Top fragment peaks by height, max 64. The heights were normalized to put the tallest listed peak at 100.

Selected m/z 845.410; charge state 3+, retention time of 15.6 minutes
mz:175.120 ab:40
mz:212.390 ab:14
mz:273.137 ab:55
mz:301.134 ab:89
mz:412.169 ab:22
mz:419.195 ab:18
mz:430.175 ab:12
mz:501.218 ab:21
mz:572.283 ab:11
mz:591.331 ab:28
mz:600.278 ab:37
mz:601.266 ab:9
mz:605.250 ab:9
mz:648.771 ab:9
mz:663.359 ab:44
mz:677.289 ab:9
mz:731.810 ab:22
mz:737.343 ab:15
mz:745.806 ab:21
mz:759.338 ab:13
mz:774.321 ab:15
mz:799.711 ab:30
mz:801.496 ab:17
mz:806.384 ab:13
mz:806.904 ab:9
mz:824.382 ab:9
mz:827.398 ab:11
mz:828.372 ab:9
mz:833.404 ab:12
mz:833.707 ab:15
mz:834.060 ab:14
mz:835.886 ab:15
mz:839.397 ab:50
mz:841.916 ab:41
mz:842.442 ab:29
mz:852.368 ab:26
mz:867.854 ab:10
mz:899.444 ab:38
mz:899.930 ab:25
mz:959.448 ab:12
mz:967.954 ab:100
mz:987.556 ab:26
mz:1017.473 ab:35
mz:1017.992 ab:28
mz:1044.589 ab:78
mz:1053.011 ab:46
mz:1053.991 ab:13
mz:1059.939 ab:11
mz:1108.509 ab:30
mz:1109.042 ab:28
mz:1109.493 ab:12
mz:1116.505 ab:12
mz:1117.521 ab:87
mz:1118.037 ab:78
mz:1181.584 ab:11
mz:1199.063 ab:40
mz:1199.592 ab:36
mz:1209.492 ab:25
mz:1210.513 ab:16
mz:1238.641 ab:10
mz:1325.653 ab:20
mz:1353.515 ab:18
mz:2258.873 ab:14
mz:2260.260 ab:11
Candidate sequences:
* HYEAVHDAGNDSGHGGESNLALKR - 99%
Formula: C105H160N36O38
Explained intensity: 70%
Bonds covered: 17 of 23
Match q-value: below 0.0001
Protein's organism: Homo sapiens
Observed mass: 2533.208 Da
Residues the ladder does not order: G9-D11, G16-E17, S18-A21
Fragment annotation:
mz:175.120 ab:40 y1
mz:212.390 ab:14 ?
mz:273.137 ab:55 a2
mz:301.134 ab:89 b2
mz:412.169 ab:22 b3-H2O
mz:419.195 ab:18 ?
mz:430.175 ab:12 b3
mz:501.218 ab:21 b4
mz:572.283 ab:11 a5
mz:591.331 ab:28 y11(2+)
mz:600.278 ab:37 b5
mz:601.266 ab:9 ?
mz:605.250 ab:9 b11(2+)
mz:648.771 ab:9 b12(2+)
mz:663.359 ab:44 y13(2+)
mz:677.289 ab:9 b13(2+)
mz:731.810 ab:22 ?
mz:737.343 ab:15 b6
mz:745.806 ab:21 b14(2+)
mz:759.338 ab:13 ?
mz:774.321 ab:15 b15(2+)
mz:799.711 ab:30 y23(3+)
mz:801.496 ab:17 y7
mz:806.384 ab:13 y16(2+)
mz:806.904 ab:9 ?
mz:824.382 ab:9 ?
mz:827.398 ab:11 ?
mz:828.372 ab:9 ?
mz:833.404 ab:12 y17-NH3(2+)
mz:833.707 ab:15 ?
mz:834.060 ab:14 ?
mz:835.886 ab:15 ?
mz:839.397 ab:50 precursor-H2O(3+)
mz:841.916 ab:41 y17(2+)
mz:842.442 ab:29 ?
mz:852.368 ab:26 b7
mz:867.854 ab:10 ?
mz:899.444 ab:38 y18(2+)
mz:899.930 ab:25 ?
mz:959.448 ab:12 y19-NH3(2+)
mz:967.954 ab:100 y19(2+)
mz:987.556 ab:26 y9
mz:1017.473 ab:35 y20(2+)
mz:1017.992 ab:28 ?
mz:1044.589 ab:78 y10
mz:1053.011 ab:46 y21(2+)
mz:1053.991 ab:13 ?
mz:1059.939 ab:11 b21(2+)
mz:1108.509 ab:30 y22-H2O(2+)
mz:1109.042 ab:28 ?
mz:1109.493 ab:12 ?
mz:1116.505 ab:12 b22(2+)
mz:1117.521 ab:87 y22(2+)
mz:1118.037 ab:78 ?
mz:1181.584 ab:11 ?
mz:1199.063 ab:40 y23(2+)
mz:1199.592 ab:36 ?
mz:1209.492 ab:25 b11
mz:1210.513 ab:16 ?
mz:1238.641 ab:10 y12
mz:1325.653 ab:20 ?
mz:1353.515 ab:18 ?
mz:2258.873 ab:14 ?
mz:2260.260 ab:11 ?

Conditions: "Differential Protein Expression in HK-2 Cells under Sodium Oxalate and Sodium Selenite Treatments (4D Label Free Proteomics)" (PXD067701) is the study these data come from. The sample material stems from Homo sapiens. Conditions of this sample: strain: HK-2; material: cells. Peptides were produced with trypsin as the protease. The instrument in this experiment was Q Exactive; ions were fragmented by HCD.